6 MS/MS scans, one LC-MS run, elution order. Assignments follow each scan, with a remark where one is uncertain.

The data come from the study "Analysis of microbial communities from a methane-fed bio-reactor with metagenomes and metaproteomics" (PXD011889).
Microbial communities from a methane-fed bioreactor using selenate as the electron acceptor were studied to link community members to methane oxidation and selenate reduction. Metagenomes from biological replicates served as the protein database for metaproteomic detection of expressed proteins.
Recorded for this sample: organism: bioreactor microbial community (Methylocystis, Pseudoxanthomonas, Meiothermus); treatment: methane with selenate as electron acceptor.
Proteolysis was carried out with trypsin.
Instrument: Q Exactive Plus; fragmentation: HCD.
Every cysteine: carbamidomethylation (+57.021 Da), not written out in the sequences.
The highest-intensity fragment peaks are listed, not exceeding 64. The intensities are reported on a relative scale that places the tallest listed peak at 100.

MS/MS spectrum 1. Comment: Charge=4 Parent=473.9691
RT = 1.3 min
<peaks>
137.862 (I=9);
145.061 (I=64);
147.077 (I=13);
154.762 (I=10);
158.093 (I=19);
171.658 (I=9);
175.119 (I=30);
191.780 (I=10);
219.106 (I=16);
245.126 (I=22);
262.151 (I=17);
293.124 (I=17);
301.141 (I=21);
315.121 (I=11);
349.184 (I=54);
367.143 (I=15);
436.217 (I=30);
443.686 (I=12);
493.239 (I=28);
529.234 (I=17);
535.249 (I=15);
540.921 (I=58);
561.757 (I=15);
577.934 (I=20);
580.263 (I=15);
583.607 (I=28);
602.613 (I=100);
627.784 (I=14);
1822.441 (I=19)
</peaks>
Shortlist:
* SGQSSRGERHGSSSGSSSR, probability 98%
Marked peaks:
<peaks>
137.862 (I=9) (?);
145.061 (I=64) (b2);
147.077 (I=13) (?);
154.762 (I=10) (?);
158.093 (I=19) (y1-17);
171.658 (I=9) (?);
175.119 (I=30) (y1);
191.780 (I=10) (?);
219.106 (I=16) (?);
245.126 (I=22) (a3);
262.151 (I=17) (y2);
293.124 (I=17) (?);
301.141 (I=21) (?);
315.121 (I=11) (?);
349.184 (I=54) (y3);
367.143 (I=15) (?);
436.217 (I=30) (y4);
443.686 (I=12) (?);
493.239 (I=28) (y5);
529.234 (I=17) (?);
535.249 (I=15) (?);
540.921 (I=58) (y16^3);
561.757 (I=15) (b11-17^2);
577.934 (I=20) (?);
580.263 (I=15) (?);
583.607 (I=28) (y17^3);
602.613 (I=100) (y18^3);
627.784 (I=14) (?);
1822.441 (I=19) (?)
</peaks>

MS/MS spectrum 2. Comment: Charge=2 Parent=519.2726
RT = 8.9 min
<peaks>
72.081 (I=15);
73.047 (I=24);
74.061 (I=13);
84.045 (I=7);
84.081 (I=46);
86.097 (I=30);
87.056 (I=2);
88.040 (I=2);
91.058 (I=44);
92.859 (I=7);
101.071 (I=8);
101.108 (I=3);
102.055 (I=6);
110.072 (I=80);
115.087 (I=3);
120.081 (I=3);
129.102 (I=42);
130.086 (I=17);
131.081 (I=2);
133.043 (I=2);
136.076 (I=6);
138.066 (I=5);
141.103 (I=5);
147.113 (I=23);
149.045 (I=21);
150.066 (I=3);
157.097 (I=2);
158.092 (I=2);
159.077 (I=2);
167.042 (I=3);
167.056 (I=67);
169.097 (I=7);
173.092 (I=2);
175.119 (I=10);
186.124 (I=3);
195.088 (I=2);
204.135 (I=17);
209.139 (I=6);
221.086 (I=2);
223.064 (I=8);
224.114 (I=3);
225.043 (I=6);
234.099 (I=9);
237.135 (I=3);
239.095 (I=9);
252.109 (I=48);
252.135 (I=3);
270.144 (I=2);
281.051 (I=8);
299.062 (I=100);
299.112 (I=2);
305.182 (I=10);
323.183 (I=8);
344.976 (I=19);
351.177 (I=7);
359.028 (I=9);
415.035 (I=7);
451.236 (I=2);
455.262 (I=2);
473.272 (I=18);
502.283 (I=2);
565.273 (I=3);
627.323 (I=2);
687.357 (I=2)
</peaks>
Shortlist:
* GGHVVDPATGK, probability 90%
Marked peaks:
<peaks>
72.081 (I=15) (imm(V));
73.047 (I=24) (?);
74.061 (I=13) (imm(T));
84.045 (I=7) (?);
84.081 (I=46) (imm(K-17));
86.097 (I=30) (?);
87.056 (I=2) (a2);
88.040 (I=2) (imm(D));
91.058 (I=44) (?);
92.859 (I=7) (?);
101.071 (I=8) (?);
101.108 (I=3) (imm(K));
102.055 (I=6) (?);
110.072 (I=80) (imm(H));
115.087 (I=3) (?);
120.081 (I=3) (?);
129.102 (I=42) (y1-18);
130.086 (I=17) (y1-17);
131.081 (I=2) (?);
133.043 (I=2) (?);
136.076 (I=6) (?);
138.066 (I=5) (?);
141.103 (I=5) (?);
147.113 (I=23) (y1);
149.045 (I=21) (?);
150.066 (I=3) (?);
157.097 (I=2) (?);
158.092 (I=2) (?);
159.077 (I=2) (?);
167.042 (I=3) (?);
167.056 (I=67) (?);
169.097 (I=7) (?);
173.092 (I=2) (?);
175.119 (I=10) (?);
186.124 (I=3) (y2-18);
195.088 (I=2) (?);
204.135 (I=17) (y2);
209.139 (I=6) (?);
221.086 (I=2) (?);
223.064 (I=8) (?);
224.114 (I=3) (a3);
225.043 (I=6) (?);
234.099 (I=9) (b3-18);
237.135 (I=3) (?);
239.095 (I=9) (?);
252.109 (I=48) (b3);
252.135 (I=3) (internal-PAT-18);
270.144 (I=2) (internal-PAT);
281.051 (I=8) (?);
299.062 (I=100) (?);
299.112 (I=2) (?);
305.182 (I=10) (y3);
323.183 (I=8) (a4);
344.976 (I=19) (?);
351.177 (I=7) (b4);
359.028 (I=9) (?);
415.035 (I=7) (?);
451.236 (I=2) (?);
455.262 (I=2) (y5-18);
473.272 (I=18) (y5);
502.283 (I=2) (?);
565.273 (I=3) (b6);
627.323 (I=2) (?);
687.357 (I=2) (?)
</peaks>

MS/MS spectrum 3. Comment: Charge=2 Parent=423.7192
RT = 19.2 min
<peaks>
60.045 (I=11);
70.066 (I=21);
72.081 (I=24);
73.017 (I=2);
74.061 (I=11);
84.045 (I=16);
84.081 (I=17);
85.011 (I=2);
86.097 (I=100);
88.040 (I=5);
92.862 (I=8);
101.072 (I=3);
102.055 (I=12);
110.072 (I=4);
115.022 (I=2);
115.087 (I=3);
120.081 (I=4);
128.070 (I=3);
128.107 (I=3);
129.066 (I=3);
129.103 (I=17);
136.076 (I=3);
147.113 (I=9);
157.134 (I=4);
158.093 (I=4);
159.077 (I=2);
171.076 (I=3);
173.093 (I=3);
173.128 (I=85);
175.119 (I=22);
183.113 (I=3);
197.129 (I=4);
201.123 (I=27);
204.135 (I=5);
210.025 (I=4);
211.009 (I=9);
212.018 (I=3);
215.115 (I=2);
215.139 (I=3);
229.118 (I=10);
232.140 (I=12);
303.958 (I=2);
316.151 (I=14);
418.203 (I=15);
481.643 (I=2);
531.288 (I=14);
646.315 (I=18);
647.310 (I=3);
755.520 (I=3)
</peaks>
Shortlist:
* SLDLGEGR, probability 75%
Marked peaks:
<peaks>
60.045 (I=11) (a1);
70.066 (I=21) (?);
72.081 (I=24) (?);
73.017 (I=2) (?);
74.061 (I=11) (?);
84.045 (I=16) (imm(E-18));
84.081 (I=17) (?);
85.011 (I=2) (?);
86.097 (I=100) (imm(L/I));
88.040 (I=5) (imm(D));
92.862 (I=8) (?);
101.072 (I=3) (?);
102.055 (I=12) (imm(E));
110.072 (I=4) (?);
115.022 (I=2) (?);
115.087 (I=3) (?);
120.081 (I=4) (?);
128.070 (I=3) (?);
128.107 (I=3) (?);
129.066 (I=3) (?);
129.103 (I=17) (?);
136.076 (I=3) (?);
147.113 (I=9) (?);
157.134 (I=4) (?);
158.093 (I=4) (y1-17);
159.077 (I=2) (?);
171.076 (I=3) (?);
173.093 (I=3) (?);
173.128 (I=85) (a2);
175.119 (I=22) (y1);
183.113 (I=3) (b2-18);
197.129 (I=4) (?);
201.123 (I=27) (b2);
204.135 (I=5) (?);
210.025 (I=4) (?);
211.009 (I=9) (?);
212.018 (I=3) (?);
215.115 (I=2) (y2-17);
215.139 (I=3) (?);
229.118 (I=10) (internal-LD);
232.140 (I=12) (y2);
303.958 (I=2) (?);
316.151 (I=14) (b3);
418.203 (I=15) (y4);
481.643 (I=2) (?);
531.288 (I=14) (y5);
646.315 (I=18) (y6);
647.310 (I=3) (?);
755.520 (I=3) (?)
</peaks>

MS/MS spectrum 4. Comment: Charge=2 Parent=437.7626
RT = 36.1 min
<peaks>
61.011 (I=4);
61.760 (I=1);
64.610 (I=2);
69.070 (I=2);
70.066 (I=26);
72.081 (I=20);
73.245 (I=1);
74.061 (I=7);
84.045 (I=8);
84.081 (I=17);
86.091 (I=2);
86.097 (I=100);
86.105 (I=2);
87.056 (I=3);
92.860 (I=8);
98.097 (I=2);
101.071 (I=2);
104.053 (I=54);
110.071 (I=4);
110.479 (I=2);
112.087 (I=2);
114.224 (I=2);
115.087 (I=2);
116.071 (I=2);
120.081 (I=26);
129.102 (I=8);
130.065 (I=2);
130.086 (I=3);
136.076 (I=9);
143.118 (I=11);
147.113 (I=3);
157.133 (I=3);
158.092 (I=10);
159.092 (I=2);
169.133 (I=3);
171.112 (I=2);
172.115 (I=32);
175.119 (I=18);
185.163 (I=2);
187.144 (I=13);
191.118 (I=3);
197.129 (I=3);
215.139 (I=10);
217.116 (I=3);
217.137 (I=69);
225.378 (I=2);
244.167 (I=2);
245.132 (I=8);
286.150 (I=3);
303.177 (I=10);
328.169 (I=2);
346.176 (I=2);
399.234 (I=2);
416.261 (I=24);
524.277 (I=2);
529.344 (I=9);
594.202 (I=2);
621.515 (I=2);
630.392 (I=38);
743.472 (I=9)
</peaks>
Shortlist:
* MLTLQLR, probability 65%
* MLTLLQR, probability 10%
Two adjacent residues could be the other way round.
Marked peaks, assuming the first:
<peaks>
61.011 (I=4) (?);
61.760 (I=1) (?);
64.610 (I=2) (?);
69.070 (I=2) (?);
70.066 (I=26) (?);
72.081 (I=20) (?);
73.245 (I=1) (?);
74.061 (I=7) (imm(T));
84.045 (I=8) (imm(Q-17));
84.081 (I=17) (?);
86.091 (I=2) (?);
86.097 (I=100) (imm(L/I));
86.105 (I=2) (?);
87.056 (I=3) (?);
92.860 (I=8) (?);
98.097 (I=2) (?);
101.071 (I=2) (imm(Q));
104.053 (I=54) (imm(M));
110.071 (I=4) (?);
110.479 (I=2) (?);
112.087 (I=2) (imm(R-17));
114.224 (I=2) (?);
115.087 (I=2) (?);
116.071 (I=2) (?);
120.081 (I=26) (?);
129.102 (I=8) (?);
130.065 (I=2) (?);
130.086 (I=3) (?);
136.076 (I=9) (?);
143.118 (I=11) (?);
147.113 (I=3) (?);
157.133 (I=3) (?);
158.092 (I=10) (y1-17);
159.092 (I=2) (?);
169.133 (I=3) (?);
171.112 (I=2) (?);
172.115 (I=32) (?);
175.119 (I=18) (y1);
185.163 (I=2) (?);
187.144 (I=13) (internal-LT-28);
191.118 (I=3) (?);
197.129 (I=3) (internal-LT-18);
215.139 (I=10) (internal-LT);
217.116 (I=3) (?);
217.137 (I=69) (a2);
225.378 (I=2) (?);
244.167 (I=2) (?);
245.132 (I=8) (b2);
286.150 (I=3) (?);
303.177 (I=10) (?);
328.169 (I=2) (b3-18);
346.176 (I=2) (b3);
399.234 (I=2) (y3-17);
416.261 (I=24) (y3);
524.277 (I=2) (?);
529.344 (I=9) (y4);
594.202 (I=2) (?);
621.515 (I=2) (?);
630.392 (I=38) (y5);
743.472 (I=9) (y6)
</peaks>

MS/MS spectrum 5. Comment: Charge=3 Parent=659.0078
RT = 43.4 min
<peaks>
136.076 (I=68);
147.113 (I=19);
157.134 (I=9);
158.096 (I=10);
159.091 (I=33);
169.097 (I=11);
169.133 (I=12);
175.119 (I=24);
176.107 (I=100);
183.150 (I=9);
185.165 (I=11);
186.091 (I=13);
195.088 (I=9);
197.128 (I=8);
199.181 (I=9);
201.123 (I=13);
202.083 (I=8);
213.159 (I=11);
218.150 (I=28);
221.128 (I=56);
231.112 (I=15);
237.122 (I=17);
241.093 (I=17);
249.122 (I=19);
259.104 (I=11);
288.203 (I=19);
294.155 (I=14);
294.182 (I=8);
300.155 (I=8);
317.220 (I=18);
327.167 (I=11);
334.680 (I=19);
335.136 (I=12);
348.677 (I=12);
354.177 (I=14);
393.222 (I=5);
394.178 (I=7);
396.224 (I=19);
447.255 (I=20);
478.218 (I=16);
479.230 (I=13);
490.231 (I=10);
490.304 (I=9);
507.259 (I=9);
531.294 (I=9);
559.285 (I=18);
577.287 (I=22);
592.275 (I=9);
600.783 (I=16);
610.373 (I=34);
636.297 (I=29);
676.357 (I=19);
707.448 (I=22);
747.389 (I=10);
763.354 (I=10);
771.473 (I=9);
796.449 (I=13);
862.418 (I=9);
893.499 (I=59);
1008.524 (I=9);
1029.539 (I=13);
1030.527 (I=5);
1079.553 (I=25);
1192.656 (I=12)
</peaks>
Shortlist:
* FTYGNSLIADPWGHVVAK, probability 99%
Marked peaks:
<peaks>
136.076 (I=68) (imm(Y));
147.113 (I=19) (y1);
157.134 (I=9) (?);
158.096 (I=10) (?);
159.091 (I=33) (imm(W));
169.097 (I=11) (?);
169.133 (I=12) (?);
175.119 (I=24) (?);
176.107 (I=100) (?);
183.150 (I=9) (?);
185.165 (I=11) (?);
186.091 (I=13) (?);
195.088 (I=9) (?);
197.128 (I=8) (?);
199.181 (I=9) (?);
201.123 (I=13) (y2-17);
202.083 (I=8) (?);
213.159 (I=11) (?);
218.150 (I=28) (y2);
221.128 (I=56) (a2);
231.112 (I=15) (b2-18);
237.122 (I=17) (?);
241.093 (I=17) (internal-GNS-18);
249.122 (I=19) (b2);
259.104 (I=11) (internal-GNS);
288.203 (I=19) (?);
294.155 (I=14) (internal-GHV);
294.182 (I=8) (?);
300.155 (I=8) (internal-IAD);
317.220 (I=18) (y3);
327.167 (I=11) (?);
334.680 (I=19) (?);
335.136 (I=12) (internal-YGN);
348.677 (I=12) (?);
354.177 (I=14) (?);
393.222 (I=5) (internal-GHVV);
394.178 (I=7) (b3-18);
396.224 (I=19) (?);
447.255 (I=20) (y8^2);
478.218 (I=16) (internal-PWGH);
479.230 (I=13) (?);
490.231 (I=10) (?);
490.304 (I=9) (?);
507.259 (I=9) (?);
531.294 (I=9) (?);
559.285 (I=18) (?);
577.287 (I=22) (internal-PWGHV);
592.275 (I=9) (?);
600.783 (I=16) (?);
610.373 (I=34) (y6);
636.297 (I=29) (?);
676.357 (I=19) (internal-PWGHVV);
707.448 (I=22) (?);
747.389 (I=10) (?);
763.354 (I=10) (?);
771.473 (I=9) (?);
796.449 (I=13) (y7);
862.418 (I=9) (?);
893.499 (I=59) (y8);
1008.524 (I=9) (y9);
1029.539 (I=13) (?);
1030.527 (I=5) (?);
1079.553 (I=25) (y10);
1192.656 (I=12) (y11)
</peaks>

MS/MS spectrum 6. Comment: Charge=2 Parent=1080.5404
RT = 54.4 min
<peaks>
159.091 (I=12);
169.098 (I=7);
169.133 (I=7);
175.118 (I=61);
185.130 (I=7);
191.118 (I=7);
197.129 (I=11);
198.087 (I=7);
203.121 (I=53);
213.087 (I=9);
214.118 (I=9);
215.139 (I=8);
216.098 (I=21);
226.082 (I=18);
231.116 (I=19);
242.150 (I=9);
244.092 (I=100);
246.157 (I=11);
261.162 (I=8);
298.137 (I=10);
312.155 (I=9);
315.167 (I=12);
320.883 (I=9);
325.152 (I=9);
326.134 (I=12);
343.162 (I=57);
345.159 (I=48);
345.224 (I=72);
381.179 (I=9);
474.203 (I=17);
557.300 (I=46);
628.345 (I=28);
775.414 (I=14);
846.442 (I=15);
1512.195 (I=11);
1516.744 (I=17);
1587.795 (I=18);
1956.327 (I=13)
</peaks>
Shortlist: none found